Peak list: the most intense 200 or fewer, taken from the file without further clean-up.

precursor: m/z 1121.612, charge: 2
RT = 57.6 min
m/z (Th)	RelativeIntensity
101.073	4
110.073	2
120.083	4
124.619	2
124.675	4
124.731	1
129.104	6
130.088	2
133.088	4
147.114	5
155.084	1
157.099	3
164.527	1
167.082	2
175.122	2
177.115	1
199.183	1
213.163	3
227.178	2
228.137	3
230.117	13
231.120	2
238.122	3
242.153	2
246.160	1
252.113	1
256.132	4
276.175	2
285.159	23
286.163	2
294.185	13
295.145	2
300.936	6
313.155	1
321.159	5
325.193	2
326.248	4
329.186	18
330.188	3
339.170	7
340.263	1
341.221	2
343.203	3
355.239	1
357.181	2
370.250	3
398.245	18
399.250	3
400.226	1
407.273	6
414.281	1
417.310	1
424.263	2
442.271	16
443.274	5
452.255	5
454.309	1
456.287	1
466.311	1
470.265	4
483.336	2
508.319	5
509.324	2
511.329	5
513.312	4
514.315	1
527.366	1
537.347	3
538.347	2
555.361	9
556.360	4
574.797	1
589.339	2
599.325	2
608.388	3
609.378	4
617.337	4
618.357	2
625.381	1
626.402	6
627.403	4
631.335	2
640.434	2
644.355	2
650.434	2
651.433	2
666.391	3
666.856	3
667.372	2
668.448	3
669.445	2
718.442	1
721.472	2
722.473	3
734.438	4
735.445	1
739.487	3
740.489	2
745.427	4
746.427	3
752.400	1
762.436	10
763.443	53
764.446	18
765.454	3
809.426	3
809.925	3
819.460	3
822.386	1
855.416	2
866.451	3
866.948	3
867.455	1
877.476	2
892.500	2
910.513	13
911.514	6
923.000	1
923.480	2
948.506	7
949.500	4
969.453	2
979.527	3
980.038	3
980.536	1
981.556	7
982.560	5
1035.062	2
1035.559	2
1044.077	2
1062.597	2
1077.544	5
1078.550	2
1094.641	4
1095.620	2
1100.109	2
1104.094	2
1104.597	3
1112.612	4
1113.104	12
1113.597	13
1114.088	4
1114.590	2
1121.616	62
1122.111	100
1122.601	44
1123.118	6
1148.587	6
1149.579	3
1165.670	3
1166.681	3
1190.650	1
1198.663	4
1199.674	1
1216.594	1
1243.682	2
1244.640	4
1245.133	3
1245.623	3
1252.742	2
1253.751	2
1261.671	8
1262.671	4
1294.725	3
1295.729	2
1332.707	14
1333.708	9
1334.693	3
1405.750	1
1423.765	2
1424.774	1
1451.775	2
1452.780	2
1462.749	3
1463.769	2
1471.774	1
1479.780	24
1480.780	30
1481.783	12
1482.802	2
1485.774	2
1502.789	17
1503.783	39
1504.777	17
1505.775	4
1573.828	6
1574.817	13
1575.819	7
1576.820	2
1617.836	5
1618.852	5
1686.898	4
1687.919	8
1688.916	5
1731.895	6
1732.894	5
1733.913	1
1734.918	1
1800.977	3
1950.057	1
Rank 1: GVQLINHGEEALAFPGTTLFK
Reliability: 99%
Molecular formula: C103H160N26O30 | Matched intensity: 60% | Cleavages seen: 18 of 20 | Observed mass: 2241.209 Da | Stretches of unproven order: G1-V2, G16-T17
Fragment ions:
101.073  Q immonium
110.073  H immonium
120.083  F immonium
129.104  a2
130.088  y1-NH3
147.114  y1
155.084  internal-PG
157.099  b2
199.183  internal-LI-CO
227.178  internal-LI
228.137  internal-VQ
238.122  internal-PGT-H2O
242.153  internal-QL
252.113  internal-NH
256.132  internal-PGT
276.175  y2-H2O
285.159  b3
286.163  b3 isotope
294.185  y2
341.221  internal-VQL
355.239  internal-QLI
357.181  internal-PGTT
370.250  a4
398.245  b4
399.250  b4 isotope
407.273  y3
454.309  internal-VQLI
470.265  internal-PGTTL
483.336  a5
508.319  y4
509.324  y4 isotope
511.329  b5
574.797  b11²⁺
617.337  internal-PGTTLF
625.381  b6
631.335  b12²⁺
666.391  y6
666.856  b13²⁺
734.438  a7
735.445  a7 isotope
745.427  y7-H2O
762.436  b7
763.443  y7
764.446  y7 isotope
765.454  y7 2nd isotope
809.426  y15²⁺
809.925  y15²⁺ isotope
819.460  b8
866.451  y16²⁺
866.948  y16²⁺ isotope
867.455  y16²⁺ 2nd isotope
892.500  y8-H2O
910.513  y8
911.514  y8 isotope
923.000  y17²⁺
948.506  b9
979.527  y18²⁺
981.556  y9
982.560  y9 isotope
1035.062  y19-NH3²⁺
1035.559  y19-NH3²⁺ isotope
1077.544  b10
1078.550  b10 isotope
1094.641  y10
1112.612  p-H2O²⁺
1113.104  p-NH3²⁺
1113.597  p-NH3²⁺ isotope
1121.616  p²⁺
1122.111  p²⁺ isotope
1148.587  b11
1165.670  y11
1166.681  y11 isotope
1244.640  b12-NH3
1261.671  b12
1262.671  b12 isotope
1294.725  y12
1295.729  y12 isotope
1332.707  b13
1333.708  b13 isotope
1405.750  y13-H2O
1423.765  y13
1424.774  y13 isotope
1451.775  a14
1452.780  a14 isotope
1462.749  b14-NH3
1479.780  b14
1480.780  y14
1481.783  y14 isotope
1617.836  y15
1618.852  y15 isotope
1731.895  y16
1732.894  y16 isotope
1733.913  y16 2nd isotope
1734.918  y16 3rd isotope
Apparently also in the isolation window: TQVLILAPSQELAMQTTAVAR, charge 2, m/z 1121.13; its peaks: y1 175.122, b2 230.117, y2 246.160, b3 329.186, b4 442.271, b5 555.361, y7 746.427, y14 1502.789, y15 1573.828, y16 1686.898

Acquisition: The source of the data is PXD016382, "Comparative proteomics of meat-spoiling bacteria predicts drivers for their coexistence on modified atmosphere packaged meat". Recorded for this sample: material: bacterial cells; medium: meat simulation medium; time: exponential growth phase. The protease used was trypsin. Which instrument and fragmentation? Q Exactive HF-X and HCD.